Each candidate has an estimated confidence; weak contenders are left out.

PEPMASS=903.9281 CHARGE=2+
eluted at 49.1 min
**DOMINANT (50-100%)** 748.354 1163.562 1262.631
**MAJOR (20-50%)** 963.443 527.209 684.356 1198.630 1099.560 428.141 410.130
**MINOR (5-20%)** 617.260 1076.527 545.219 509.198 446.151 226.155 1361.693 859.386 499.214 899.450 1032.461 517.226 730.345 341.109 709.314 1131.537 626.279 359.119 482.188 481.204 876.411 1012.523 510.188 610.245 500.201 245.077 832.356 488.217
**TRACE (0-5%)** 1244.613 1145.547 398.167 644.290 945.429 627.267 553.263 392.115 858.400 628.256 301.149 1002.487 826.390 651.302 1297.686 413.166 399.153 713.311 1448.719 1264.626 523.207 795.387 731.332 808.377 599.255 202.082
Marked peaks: int NS = 202.082, int PK = 226.155, b2 = 245.077, int NSV = 301.149, b3-H2O = 341.109, b3 = 359.119, b4-H2O = 428.141, b4 = 446.151, int PKM[Oxidation]D = 488.217, a5 = 517.226, y4 = 523.207, b5-H2O = 527.209, b5 = 545.219, int PKM[Oxidation]DE = 617.260, b6-H2O = 626.279, b6-NH3 = 627.267, b6 = 644.290, y5 = 651.302, y6-CH4SO = 684.356, b7-H2O = 713.311, y6-H2O = 730.345, y6 = 748.354, b8-H2O = 826.390, y7-H2O = 858.400, y7-NH3 = 859.386, y7 = 876.411, y8-CH4SO = 899.450, y8-H2O = 945.429, y8 = 963.443, y9 = 1076.527, y10-CH4SO = 1099.560, y10-H2O = 1145.547, y10 = 1163.562, y11-CH4SO = 1198.630, y11-H2O = 1244.613, y11 = 1262.631, y12 = 1361.693, y13 = 1448.719
ID: EDNSVVSLSQPKM[Oxidation]DEL, probability 0.99
Modifications: oxidation on M13; Formula: C74H123N19O31S; Calculated mass: 1805.8353 Da; Precursor error: +3.5 ppm; Bonds covered: 11 of 15; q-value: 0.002; From protein: Transitional endoplasmic reticulum ATPase (VCP, P55072); Position in protein: 34-49; Taxon: Homo sapiens; Precursor neutral mass: 1805.842 Da

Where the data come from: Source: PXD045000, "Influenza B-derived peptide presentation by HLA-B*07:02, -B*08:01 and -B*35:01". Source species: Homo sapiens. Sample conditions: strain: C1R.B*35:01; material: B-lymphoblastoid cells; genotype: transfected with HLA-B*35:01; treatment: uninfected; extract: HLA class I peptides immunopurified with W6/32 antibody; fraction: pool 1. Digestion enzyme: none used. The mass spectrometer used for acquisition was Q Exactive.